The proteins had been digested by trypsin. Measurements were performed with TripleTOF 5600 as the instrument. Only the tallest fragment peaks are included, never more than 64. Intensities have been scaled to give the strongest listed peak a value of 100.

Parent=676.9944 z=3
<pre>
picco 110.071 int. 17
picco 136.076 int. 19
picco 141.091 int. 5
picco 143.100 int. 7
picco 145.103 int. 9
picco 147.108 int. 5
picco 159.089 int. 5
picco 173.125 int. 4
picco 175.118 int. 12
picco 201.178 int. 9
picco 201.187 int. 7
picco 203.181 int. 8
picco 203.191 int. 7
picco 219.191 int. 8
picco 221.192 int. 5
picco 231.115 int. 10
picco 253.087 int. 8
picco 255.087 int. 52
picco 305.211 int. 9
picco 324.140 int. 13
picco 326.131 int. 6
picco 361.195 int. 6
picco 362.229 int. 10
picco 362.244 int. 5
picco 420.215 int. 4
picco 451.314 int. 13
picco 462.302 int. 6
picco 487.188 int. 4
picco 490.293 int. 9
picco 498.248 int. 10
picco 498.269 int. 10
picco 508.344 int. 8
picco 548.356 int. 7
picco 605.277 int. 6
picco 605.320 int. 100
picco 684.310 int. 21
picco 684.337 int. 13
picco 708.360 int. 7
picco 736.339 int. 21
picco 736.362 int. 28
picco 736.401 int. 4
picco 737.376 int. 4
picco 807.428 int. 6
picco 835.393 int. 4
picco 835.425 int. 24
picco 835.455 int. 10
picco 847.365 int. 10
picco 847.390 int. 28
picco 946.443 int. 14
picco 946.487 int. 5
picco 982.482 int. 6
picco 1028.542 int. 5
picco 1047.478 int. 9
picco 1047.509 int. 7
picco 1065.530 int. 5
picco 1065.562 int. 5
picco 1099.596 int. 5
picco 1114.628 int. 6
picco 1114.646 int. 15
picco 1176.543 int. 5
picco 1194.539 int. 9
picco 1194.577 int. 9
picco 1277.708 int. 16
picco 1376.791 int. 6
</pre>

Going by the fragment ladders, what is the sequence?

The neutral mass is 2027.961 Da for the 3+ precursor at m/z 676.9944.

With water plus a proton (19.018) as the starting point, the y ladder from the C-terminus reads:
y1 175.118: +156.100 = R
y2 361.195: +186.077 = W
y3 498.248: +137.053 = H
y 684.310: +186.062 = a gap consistent with W, or A + D, or E + G
y 847.390: +163.080 = Y
y 946.443: +99.053 = V
y 1047.509: +101.066 = T
y 1194.577: +147.068 = F
The last y ion falls 834.39 short of MH+, which corresponds to an open gap

The b series is read from the N-terminus and starts from a proton (1.007):
b1 362.229: +361.222 = G with the terminal +304.21
b2 490.293: +128.064 = Q
b3 605.320: +115.027 = D
b4 736.362: +131.042 = M
b5 835.425: +99.063 = V
b6 982.482: +147.057 = F

Combined: (+304.21)-GQDMVFTVY<gap 186.062>HWR. These steps give only the mass of each gap.

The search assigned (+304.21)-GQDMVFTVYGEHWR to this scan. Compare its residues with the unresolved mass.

Gap 186.062 -> GE (186.064)
Whole peptide: calculated 2027.983 Da, measured 2027.961.

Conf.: 99%
Peak identities: 175.118: y(1), 361.195: y(2), 498.248: y(3), 684.310: y(5), 847.390: y(6), 946.443: y(7), 1047.509: y(8), 1194.577: y(9), 362.229: b(1), 490.293: b(2), 605.320: b(3), 736.362: b(4), 835.425: b(5), 982.482: b(6), 1176.543: y(9)-H2O, 1065.530: b(7)-H2O, 462.302: a(2), 708.360: a(4), 807.428: a(5), 231.115: internal-MV, 487.188: internal-YGEH, 110.071: Imm-H, 136.076: Imm-Y, 159.089: Imm-W, 305.211: intact tag